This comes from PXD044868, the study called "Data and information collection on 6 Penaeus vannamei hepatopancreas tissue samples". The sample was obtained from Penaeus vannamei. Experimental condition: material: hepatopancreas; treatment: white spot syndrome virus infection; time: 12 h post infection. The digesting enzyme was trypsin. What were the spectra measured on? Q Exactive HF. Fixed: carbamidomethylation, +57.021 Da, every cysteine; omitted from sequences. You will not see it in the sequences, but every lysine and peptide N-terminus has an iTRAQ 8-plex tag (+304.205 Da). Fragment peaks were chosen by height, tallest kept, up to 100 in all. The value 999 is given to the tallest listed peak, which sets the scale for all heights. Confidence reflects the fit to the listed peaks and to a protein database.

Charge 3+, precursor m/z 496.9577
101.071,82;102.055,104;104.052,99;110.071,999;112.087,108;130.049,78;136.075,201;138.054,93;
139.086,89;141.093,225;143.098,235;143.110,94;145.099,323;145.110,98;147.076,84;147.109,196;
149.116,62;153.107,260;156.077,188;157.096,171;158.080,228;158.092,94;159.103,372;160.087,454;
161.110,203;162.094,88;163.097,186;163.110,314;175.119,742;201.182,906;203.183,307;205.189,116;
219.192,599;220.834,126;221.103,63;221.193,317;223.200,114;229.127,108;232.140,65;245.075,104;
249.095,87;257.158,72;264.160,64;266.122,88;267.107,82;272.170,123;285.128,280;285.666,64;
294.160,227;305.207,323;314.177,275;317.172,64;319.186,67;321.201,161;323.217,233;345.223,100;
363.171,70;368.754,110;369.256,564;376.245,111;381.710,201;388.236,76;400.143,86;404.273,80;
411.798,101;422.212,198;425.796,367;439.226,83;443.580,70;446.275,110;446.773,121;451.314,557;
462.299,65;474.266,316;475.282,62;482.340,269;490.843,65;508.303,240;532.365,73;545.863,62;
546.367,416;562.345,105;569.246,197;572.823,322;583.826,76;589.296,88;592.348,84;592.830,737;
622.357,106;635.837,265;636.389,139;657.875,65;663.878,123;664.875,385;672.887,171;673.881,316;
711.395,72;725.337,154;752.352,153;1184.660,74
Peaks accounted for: 102.055: imm(E); 112.087: imm(R-NH3); 136.075: imm(Y); 158.092: y1-NH3; 175.119: y1; 229.127: y2-NH3; 345.223: y3; 369.256: b1²⁺; 474.266: y4; 508.303: b3²⁺; 572.823: b4²⁺; 589.296: y5; 622.357: b5²⁺; 657.875: b6²⁺; 752.352: y6
Possible peptides:
  KYDEVAR, very strong
Modified residues: only the fixed ones
Monoisotopic mass: 1487.8558 Da
Precursor error: -3.0 ppm
Explained intensity: 17%
Backbone bonds with an ion: 6 of 6
Neutral mass: 1487.851 Da